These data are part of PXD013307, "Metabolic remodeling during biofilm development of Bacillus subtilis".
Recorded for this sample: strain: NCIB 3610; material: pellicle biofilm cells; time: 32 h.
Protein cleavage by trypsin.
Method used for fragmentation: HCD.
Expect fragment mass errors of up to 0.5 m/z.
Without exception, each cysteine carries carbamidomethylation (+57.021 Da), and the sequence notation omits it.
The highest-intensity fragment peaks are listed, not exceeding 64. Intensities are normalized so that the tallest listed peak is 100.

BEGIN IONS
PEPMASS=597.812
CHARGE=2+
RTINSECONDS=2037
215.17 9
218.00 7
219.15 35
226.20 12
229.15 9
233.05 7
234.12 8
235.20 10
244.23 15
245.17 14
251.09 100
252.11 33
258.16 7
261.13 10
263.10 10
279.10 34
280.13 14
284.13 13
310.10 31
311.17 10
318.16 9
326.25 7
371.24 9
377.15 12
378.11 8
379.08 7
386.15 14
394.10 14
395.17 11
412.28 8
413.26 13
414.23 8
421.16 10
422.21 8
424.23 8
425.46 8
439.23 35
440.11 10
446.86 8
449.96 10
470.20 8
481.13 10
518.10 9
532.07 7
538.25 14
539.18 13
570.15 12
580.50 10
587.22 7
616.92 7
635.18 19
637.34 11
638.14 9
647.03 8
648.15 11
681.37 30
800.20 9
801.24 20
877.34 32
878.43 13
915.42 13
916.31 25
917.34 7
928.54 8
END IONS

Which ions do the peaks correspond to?
y5 518.10, y6 +Y 681.37, y8 +PV 877.34, y8 2+ 439.23, b2 +AF 219.15, y3 or b3 318.16, y8 13C 878.43

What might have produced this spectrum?
AFVPVYAENGK [secure]

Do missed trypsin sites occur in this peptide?
Missed cleavages: none.

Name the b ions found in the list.
b2.

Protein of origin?
Sensor histidine kinase MalK (malK, O05250), residues 138 to 148.

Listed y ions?
y5, y6 and y8.